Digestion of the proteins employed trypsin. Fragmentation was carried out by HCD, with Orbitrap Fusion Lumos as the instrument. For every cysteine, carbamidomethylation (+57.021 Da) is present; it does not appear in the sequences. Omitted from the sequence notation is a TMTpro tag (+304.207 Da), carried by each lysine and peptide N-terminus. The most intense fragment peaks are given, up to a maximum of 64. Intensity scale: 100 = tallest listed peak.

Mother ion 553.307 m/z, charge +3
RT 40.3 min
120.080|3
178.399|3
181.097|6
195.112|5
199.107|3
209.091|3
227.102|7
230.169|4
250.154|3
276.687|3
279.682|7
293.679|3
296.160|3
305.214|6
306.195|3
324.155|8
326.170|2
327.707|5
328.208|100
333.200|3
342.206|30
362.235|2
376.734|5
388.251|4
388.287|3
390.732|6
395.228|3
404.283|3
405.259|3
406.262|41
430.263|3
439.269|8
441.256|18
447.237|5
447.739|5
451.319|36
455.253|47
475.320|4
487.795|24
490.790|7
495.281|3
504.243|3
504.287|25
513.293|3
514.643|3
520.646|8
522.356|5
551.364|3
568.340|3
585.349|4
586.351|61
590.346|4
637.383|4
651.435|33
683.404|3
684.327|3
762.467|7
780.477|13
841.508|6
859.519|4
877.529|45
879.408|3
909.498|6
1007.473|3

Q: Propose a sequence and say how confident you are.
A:
1. TPT[+79.9663]PPEVTK | firm, 98%

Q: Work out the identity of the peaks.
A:
- b3-H3PO4, 586.351
- y5, 877.529
- b1, 406.262
- y1, 451.319
- y3, 651.435
- y6²⁺, 487.795
- y4, 780.477
- y5²⁺, 439.269
- internal PPE, 324.155
- parent-H3PO4³⁺, 520.646
- internal PE, 227.102
- y4-H2O, 762.467
- b6-H3PO4, 909.498
- tag ion, 305.214
- internal PP, 195.112
- y5-H2O, 859.519
- a2, 475.320
- b3, 684.327
- y5-H2O²⁺, 430.263
- b4-H3PO4, 683.404
- internal PE-H2O, 209.091
- internal PE-CO, 199.107
- y2²⁺, 276.687
- b6, 1007.473
- internal PEV, 326.170

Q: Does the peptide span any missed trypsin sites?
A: Zero missed sites.